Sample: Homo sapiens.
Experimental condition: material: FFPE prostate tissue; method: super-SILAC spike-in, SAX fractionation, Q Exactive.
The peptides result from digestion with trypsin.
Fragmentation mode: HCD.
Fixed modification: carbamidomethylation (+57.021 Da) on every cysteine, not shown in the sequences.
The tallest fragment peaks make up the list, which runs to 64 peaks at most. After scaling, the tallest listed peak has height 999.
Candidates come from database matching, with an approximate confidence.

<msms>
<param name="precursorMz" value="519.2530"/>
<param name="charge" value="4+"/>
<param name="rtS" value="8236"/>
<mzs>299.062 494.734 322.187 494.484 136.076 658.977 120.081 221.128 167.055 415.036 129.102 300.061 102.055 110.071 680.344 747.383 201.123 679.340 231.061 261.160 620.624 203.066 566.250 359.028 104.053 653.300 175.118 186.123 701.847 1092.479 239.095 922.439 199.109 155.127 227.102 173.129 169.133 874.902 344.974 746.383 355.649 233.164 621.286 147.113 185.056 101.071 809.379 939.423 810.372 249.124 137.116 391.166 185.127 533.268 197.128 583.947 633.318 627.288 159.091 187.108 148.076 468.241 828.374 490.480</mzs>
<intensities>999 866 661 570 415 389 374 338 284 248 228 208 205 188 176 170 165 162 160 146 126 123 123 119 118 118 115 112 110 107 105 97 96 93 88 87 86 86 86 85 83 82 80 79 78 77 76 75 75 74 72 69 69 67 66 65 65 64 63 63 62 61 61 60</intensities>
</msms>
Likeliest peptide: VPENTMHAMQQKLEDFR
Estimated confidence: 99%
Molecular formula: C88H140N26O28S2 | Calculated mass: 2072.9772 Da | Mass error: +2.8 ppm | Backbone bonds with an ion: 9 of 16 | Observed mass: 2072.983 Da
Ion assignments: 175.118: y1, 322.187: y2, 566.250: y4, 679.340: y5, 633.318: y10^2, 701.847: y11^2, 874.902: y14^2, 939.423: y15^2, 658.977: y16^3, 494.484: y16^4, 197.128: b2, 809.379: y13-NH3^2, 169.133: a2, 101.071: Imm-Q, 102.055: Imm-E, 104.053: Imm-M, 110.071: Imm-H, 120.081: Imm-F, 494.734: y16^4 iso1